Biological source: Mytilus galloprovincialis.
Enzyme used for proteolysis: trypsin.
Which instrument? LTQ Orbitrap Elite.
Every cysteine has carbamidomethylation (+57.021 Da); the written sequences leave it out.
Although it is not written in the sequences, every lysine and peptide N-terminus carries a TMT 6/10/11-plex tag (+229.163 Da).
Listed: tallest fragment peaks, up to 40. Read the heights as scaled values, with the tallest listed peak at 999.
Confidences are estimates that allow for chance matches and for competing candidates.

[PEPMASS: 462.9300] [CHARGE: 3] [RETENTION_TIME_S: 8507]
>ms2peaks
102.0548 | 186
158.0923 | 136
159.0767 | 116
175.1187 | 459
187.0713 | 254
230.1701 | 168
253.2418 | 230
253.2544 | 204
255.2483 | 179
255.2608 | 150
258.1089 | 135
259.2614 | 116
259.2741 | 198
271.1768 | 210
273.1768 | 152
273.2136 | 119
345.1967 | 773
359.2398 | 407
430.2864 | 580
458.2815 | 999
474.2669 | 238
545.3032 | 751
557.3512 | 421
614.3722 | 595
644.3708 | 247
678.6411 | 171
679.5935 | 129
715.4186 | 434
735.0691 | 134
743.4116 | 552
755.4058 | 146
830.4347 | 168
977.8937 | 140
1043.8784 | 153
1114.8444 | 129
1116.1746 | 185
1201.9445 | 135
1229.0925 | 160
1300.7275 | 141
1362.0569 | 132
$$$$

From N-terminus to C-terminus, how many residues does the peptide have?
11 amino acid residues.

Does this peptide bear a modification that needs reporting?
No, there is none to report.

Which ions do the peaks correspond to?
m/z 175.1187: y1+
m/z 359.2398: y3+
m/z 474.2669: y4+
m/z 545.3032: y5+
m/z 644.3708: y6+
m/z 830.4347: y8+
m/z 345.1967: b1+
m/z 458.2815: b2+
m/z 557.3512: b3+
m/z 614.3722: b4+
m/z 743.4116: b5+
m/z 158.0923: y1-NH3+
m/z 271.1768: y2-NH3+
m/z 755.4058: y7-H2O+
m/z 430.2864: a2+
m/z 715.4186: a5+
m/z 159.0767: int GE-CO
m/z 187.0713: int GE
m/z 258.1089: int ADA
m/z 102.0548: immonium E
m/z 230.1701: whole tag

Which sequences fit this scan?
DIVGEVADAIR
Probability correct: 99%
Close rivals: none found

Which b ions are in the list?
b1, b2, b3, b4 and b5.